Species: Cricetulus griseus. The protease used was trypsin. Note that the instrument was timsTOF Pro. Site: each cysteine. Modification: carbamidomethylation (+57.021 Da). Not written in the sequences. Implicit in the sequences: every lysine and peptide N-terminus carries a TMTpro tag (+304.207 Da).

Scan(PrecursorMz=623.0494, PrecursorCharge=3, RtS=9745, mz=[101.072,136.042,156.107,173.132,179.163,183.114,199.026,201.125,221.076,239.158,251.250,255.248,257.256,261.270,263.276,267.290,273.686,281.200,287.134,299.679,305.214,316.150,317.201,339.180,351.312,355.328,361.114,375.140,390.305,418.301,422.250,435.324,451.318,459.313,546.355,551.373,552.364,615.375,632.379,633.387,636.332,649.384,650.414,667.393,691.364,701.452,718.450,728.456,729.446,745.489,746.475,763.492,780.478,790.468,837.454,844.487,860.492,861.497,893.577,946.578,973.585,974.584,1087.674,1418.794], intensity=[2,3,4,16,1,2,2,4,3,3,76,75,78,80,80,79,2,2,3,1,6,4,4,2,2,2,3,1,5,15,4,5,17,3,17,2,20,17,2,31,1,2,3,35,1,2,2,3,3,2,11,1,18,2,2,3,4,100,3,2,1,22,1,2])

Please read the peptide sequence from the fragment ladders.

Precursor record: m/z 623.0494 | charge 3+ | neutral mass 1866.126 Da.

The y series is read from the C-terminus and starts from water plus a proton (19.018):
y1 451.318: +432.300 = K(+304.21)
y2 552.364: +101.046 = T
y3 667.393: +115.029 = D
y4 780.478: +113.085 = L/I
From: last y ion; to: whole peptide (MH+); difference: 1086.66 = a gap (residues unknown)

The b-ion series, read from the N-terminus, with a start of 1.007 (one proton):
b1 418.301: +417.294 = L/I with the terminal +304.21
b2 546.355: +128.054 = Q
b3 633.387: +87.032 = S
b4 746.475: +113.088 = L/I
b5 861.497: +115.022 = D
b6 974.584: +113.087 = L/I
b7 1087.674: +113.090 = L/I

Peptide match LQSLDLLLDTK; calc. mass 1866.132 Da. The masses do not tell L from I, so that choice is not read from the ladders.

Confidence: 99%
Peak annotations: imm Q at 101.072 | tag ion at 305.214 | int. SLD at 316.150 | a(1) at 390.305 | b(1) at 418.301 | y(1) at 451.318 | b(2) at 546.355 | y(2) at 552.364 | b(3)-H2O at 615.375 | b(3) at 633.387 | y(3)-H2O at 649.384 | y(3) at 667.393 | b(4)-H2O at 728.456 | b(4)-NH3 at 729.446 | b(4) at 746.475 | y(4) at 780.478 | b(5) at 861.497 | b(6) at 974.584 | b(7) at 1087.674